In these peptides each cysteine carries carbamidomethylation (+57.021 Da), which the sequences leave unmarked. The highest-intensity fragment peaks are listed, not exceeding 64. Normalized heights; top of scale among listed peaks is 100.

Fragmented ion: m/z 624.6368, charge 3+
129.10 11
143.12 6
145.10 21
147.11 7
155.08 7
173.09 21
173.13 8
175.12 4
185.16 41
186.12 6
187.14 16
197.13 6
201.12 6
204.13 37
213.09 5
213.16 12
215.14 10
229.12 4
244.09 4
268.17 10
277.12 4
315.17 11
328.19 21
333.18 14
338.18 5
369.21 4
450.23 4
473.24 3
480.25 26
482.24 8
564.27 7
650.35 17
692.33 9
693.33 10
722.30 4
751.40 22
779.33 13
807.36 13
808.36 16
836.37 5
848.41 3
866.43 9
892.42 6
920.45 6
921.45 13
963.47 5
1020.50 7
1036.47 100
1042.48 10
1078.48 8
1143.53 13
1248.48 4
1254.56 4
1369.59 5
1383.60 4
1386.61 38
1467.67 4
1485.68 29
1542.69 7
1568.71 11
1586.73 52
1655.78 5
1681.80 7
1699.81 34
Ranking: {"ATLTVNETGPDTGIFEGK + a sodium ion in place of a proton (+21.982 Da) (site open)": 0.90}
Protein match: Putative Surface associated S-layer protein (NCAV_0187, A0A2K5AP30)
Matched peaks: y1 147.11; y2 204.13; y3 333.18; y4 480.25; y6 650.35; y7 751.40; y8 866.43; y9 963.47; y9^2+ 482.24; y10 1020.50; y13 1386.61; y14 1485.68; y15 1586.73; y16 1699.81; b2 173.09; y1-H2O 129.10; y2-H2O 186.12; y3-H2O 315.17; y8-H2O 848.41; y9-H2O^2+ 473.24; y12-H2O 1254.56; y13-NH3 1369.59; y14-H2O 1467.67; y15-H2O 1568.71; y16-H2O 1681.80; b2-H2O 155.08; b3-H2O 268.17; b4-H2O 369.21; a2 145.10; int. TV-CO 173.13; int. TL-CO 187.14; int. TL-H2O 197.13; int. TV 201.12; int. PD 213.09; int. TL 215.14; int. FE 277.12

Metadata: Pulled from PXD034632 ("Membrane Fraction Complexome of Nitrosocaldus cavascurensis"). Source organism: Candidatus Nitrosocaldus cavascurensis. Sample conditions: material: cell membrane fraction; medium: freshwater medium with 1 mM ammonium chloride and 1 mM pyruvate; setting: bioreactor batch culture at 68 °C, pH 7.0; extract: n-dodecyl-beta-D-maltoside solubilized membrane proteins, blue-native PAGE gel bands. Cleavage enzyme: trypsin. Acquisition instrument: Q Exactive HF. Fragment m/z values are singly charged equivalents where a charge could be assigned, and as recorded otherwise.